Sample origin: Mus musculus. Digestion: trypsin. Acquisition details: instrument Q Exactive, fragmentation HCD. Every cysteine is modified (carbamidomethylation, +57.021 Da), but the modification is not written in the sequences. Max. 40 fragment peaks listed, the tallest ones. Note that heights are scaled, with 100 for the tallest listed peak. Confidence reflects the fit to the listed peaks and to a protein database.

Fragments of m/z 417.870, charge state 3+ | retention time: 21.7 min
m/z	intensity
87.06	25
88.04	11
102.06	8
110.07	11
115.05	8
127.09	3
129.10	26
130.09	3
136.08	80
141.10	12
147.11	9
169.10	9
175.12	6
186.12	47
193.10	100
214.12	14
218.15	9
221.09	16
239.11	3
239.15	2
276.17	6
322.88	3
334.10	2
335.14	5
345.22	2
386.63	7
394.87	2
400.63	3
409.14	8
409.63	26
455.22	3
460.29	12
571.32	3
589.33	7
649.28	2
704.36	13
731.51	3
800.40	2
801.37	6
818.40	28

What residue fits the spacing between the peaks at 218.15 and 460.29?
Peak-to-peak difference 242.14; matches lysine (K) with a diglycine remnant of ubiquitin, residue mass 242.14.

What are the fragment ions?
147.11 → y1
218.15 → y2
460.29 → y3
589.33 → y4
704.36 → y5
818.40 → y6
221.09 → b2
335.14 → b3
129.10 → y1-18
130.09 → y1-17
571.32 → y4-18
800.40 → y6-18
801.37 → y6-17
193.10 → a2
186.12 → NV-28 internal
214.12 → NV internal
87.06 → immonium N
88.04 → immonium D
102.06 → immonium E
136.08 → immonium Y

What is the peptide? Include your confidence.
{"GYNVNDEK[GG]AK": "confident"}

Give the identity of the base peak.
The signal at m/z 193.10 is annotated a2: the first 2 residues (GY), charge 1+, minus CO.